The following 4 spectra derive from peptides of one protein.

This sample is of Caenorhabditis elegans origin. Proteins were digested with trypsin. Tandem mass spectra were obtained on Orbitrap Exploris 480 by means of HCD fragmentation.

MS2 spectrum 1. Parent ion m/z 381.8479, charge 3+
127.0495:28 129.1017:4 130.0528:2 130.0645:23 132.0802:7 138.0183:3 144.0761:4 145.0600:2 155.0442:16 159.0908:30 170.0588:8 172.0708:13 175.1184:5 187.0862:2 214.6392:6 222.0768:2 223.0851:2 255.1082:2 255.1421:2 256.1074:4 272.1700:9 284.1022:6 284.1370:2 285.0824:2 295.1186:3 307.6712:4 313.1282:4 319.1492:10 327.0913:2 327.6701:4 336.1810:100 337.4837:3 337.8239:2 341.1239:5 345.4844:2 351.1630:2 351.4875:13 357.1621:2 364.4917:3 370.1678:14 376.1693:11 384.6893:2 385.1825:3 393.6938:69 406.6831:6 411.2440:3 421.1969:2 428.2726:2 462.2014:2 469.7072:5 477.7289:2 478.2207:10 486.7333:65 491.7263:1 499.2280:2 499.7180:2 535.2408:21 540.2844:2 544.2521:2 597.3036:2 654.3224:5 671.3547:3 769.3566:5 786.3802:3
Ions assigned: 144.08 (a2); 155.04 (b2-NH3); 159.09 (imm. W); 172.07 (b2); 175.12 (y1); 214.64 (y3^2); 255.14 (y2-NH3); 272.17 (y2); 307.67 (y5^2); 327.67 (y6-NH3^2); 336.18 (y6^2); 341.12 (b3-NH3); 376.17 (parent-NH3^3); 384.69 (y7-H2O^2); 385.18 (y7-NH3^2); 393.69 (y7^2); 411.24 (y3-NH3); 428.27 (y3); 477.73 (y8-H2O^2); 478.22 (y8-NH3^2); 486.73 (y8^2); 535.24 (y9-NH3^2); 540.28 (y4-NH3); 597.30 (y5-NH3); 654.32 (y6-NH3); 671.35 (y6); 769.36 (y7-NH3); 786.38 (y7)
Top hit: GNWDGGERPR (confidence 0.99)

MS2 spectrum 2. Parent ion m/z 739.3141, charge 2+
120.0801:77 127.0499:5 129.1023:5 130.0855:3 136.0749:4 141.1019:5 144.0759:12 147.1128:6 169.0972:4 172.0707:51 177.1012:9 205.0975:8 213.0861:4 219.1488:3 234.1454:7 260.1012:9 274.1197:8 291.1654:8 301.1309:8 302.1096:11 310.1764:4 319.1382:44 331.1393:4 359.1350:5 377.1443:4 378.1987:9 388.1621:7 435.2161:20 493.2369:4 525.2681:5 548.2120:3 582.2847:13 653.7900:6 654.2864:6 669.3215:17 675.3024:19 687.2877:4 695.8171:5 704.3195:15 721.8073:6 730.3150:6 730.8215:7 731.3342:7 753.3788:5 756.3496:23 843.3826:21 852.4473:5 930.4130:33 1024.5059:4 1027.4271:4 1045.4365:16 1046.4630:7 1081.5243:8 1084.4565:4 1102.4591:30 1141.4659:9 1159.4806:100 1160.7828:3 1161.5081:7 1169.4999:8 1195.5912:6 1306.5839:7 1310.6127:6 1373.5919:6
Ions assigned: 120.08 (imm. F); 129.10 (y1-H2O); 130.09 (y1-NH3); 144.08 (a2); 147.11 (y1); 172.07 (b2); 177.10 (GF-CO internal); 205.10 (GF internal); 234.15 (y2); 291.17 (y3); 301.13 (b3-H2O); 302.11 (b3-NH3); 319.14 (b3); 359.14 (b4-NH3); 377.14 (FGGD internal); 378.20 (y4); 435.22 (y5); 548.21 (b6); 582.28 (y6); 653.79 (y14^2); 654.29 (y14^2 isotope); 669.32 (y7); 730.32 (parent-H2O^2); 730.82 (parent-H2O^2 isotope); 756.35 (y8); 843.38 (y9); 930.41 (y10); 1027.43 (y11-H2O); 1045.44 (y11); 1084.46 (y12-H2O); 1102.46 (y12); 1141.47 (y13-H2O); 1159.48 (y13)
Top hit: NGFGGDSSSSFGSGSK (confidence 0.99)

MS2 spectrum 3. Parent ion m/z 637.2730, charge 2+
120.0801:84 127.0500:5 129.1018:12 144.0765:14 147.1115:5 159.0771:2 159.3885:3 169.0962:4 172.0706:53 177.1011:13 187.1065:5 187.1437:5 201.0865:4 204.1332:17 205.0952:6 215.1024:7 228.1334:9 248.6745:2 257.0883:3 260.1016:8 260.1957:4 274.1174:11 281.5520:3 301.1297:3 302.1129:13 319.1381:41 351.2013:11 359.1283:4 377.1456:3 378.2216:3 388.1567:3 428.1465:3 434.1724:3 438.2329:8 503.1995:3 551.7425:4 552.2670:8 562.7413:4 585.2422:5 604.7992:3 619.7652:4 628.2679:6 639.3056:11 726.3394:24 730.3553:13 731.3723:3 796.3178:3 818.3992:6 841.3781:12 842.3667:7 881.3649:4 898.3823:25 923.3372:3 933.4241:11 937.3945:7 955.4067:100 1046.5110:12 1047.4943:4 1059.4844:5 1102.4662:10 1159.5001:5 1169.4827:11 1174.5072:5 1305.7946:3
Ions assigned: 120.08 (imm. F); 129.10 (y1-H2O); 144.08 (a2); 147.11 (y1); 172.07 (b2); 177.10 (GF-CO internal); 187.11 (y2-NH3); 204.13 (y2); 205.10 (GF internal); 301.13 (b3-H2O); 302.11 (b3-NH3); 319.14 (b3); 351.20 (y3); 359.13 (b4-NH3); 377.15 (FGGD internal); 438.23 (y4); 551.74 (y11^2); 552.27 (y5); 628.27 (parent-H2O^2); 639.31 (y6); 726.34 (y7); 841.38 (y8); 881.36 (y9-NH3); 898.38 (y9); 923.34 (b10); 937.39 (y10-H2O); 955.41 (y10); 1102.47 (y11); 1159.50 (y12)
Top hit: NGFGGDSSNSFGK (confidence 0.99)

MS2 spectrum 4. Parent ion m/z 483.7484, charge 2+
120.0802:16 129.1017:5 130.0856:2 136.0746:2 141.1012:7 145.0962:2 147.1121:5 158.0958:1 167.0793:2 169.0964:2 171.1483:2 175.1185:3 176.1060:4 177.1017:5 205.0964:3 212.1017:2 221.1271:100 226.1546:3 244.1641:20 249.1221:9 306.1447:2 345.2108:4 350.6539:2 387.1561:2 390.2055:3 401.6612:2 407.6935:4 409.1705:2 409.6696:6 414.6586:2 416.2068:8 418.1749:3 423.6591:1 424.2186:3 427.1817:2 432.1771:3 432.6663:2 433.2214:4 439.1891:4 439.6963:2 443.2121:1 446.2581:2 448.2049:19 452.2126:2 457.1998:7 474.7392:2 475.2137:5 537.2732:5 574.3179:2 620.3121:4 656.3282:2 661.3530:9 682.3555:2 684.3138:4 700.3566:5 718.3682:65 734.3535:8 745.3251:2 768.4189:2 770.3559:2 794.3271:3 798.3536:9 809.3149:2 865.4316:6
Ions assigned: 120.08 (imm. F); 129.10 (y1-H2O); 130.09 (y1-NH3); 147.11 (y1); 177.10 (FG-CO internal); 205.10 (FG internal); 221.13 (a2); 226.15 (y2-H2O); 244.16 (y2); 249.12 (b2); 306.14 (b3); 345.21 (y3); 424.22 (y8-H2O^2); 433.22 (y8^2); 446.26 (y4); 474.74 (parent-H2O^2); 574.32 (y5); 661.35 (y6); 700.36 (y7-H2O); 718.37 (y7); 865.43 (y8)
Top hit: TFGSQTTPK (confidence 0.99)

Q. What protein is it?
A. ATP-dependent RNA helicase glh-4 (glh-4, O76743).

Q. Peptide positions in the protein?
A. TFGSQTTPK (65-73), NGFGGDSSSSFGSGSK (328-343), NGFGGDSSNSFGK (485-497), GNWDGGERPR (561-570).

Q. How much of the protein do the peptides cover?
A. Residue count: 48 covered of 1156 total (4%).